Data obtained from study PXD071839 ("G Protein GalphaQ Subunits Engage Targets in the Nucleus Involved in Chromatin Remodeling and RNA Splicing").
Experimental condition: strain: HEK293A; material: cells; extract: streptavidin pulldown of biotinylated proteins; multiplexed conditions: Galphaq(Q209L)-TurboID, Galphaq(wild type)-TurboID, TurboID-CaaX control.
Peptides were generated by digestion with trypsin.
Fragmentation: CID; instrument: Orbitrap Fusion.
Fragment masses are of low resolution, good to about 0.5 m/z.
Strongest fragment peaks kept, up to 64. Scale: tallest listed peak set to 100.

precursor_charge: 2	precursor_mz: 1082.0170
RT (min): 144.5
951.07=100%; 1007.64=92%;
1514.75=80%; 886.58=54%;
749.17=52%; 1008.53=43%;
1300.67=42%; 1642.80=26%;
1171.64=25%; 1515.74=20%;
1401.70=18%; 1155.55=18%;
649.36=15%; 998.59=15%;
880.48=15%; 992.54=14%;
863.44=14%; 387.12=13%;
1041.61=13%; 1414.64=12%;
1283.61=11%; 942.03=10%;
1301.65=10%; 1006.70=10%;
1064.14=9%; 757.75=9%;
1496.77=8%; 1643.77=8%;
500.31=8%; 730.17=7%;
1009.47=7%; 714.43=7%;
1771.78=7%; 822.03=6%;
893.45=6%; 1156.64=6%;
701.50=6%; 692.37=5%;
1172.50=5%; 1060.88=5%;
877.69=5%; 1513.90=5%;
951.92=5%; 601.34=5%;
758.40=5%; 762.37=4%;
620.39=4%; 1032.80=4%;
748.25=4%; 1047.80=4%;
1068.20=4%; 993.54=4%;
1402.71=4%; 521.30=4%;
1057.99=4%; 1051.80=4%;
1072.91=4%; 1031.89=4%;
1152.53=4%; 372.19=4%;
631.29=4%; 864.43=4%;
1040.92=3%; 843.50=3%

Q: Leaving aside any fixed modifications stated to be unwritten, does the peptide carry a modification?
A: Yes, as follows: a TMTpro tag on the N-terminus.

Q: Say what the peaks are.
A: 521.30 [y(4)], 649.36 [y(5)], 762.37 [y(6)], 863.44 [y(7)], 992.54 [y(8)], 1155.55 [y(9)], 1283.61 [y(10)], 1414.64 [y(11)], 620.39 [b(3)], 880.48 [b(5)], 1171.64 [b(7)], 1300.67 [b(8)], 1401.70 [b(9)], 1514.75 [b(10)], 1642.80 [b(11)], 631.29 [y(5)-H2O], 1496.77 [b(10)-H2O], 864.43 [y(7) M+1], 993.54 [y(8) M+1], 1156.64 [y(9) M+1], 1172.50 [b(7) M+1], 1301.65 [b(8) M+1], 1402.71 [b(9) M+1], 1515.74 [b(10) M+1], 1643.77 [b(11) M+1]

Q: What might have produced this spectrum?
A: [TMTpro]-SDLEMQYETLQEELM
Confidence in the match: 0.98

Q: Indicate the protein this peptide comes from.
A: Keratin, type I cytoskeletal 9 (KRT9, P35527), residues 272 to 286.

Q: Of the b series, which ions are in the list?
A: b3, b5, b7, b8, b9, b10 and b11.

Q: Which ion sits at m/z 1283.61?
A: m/z 1283.61 is due to y(10), that is, the last 10 residues (QYETLQEELM), charge 1+.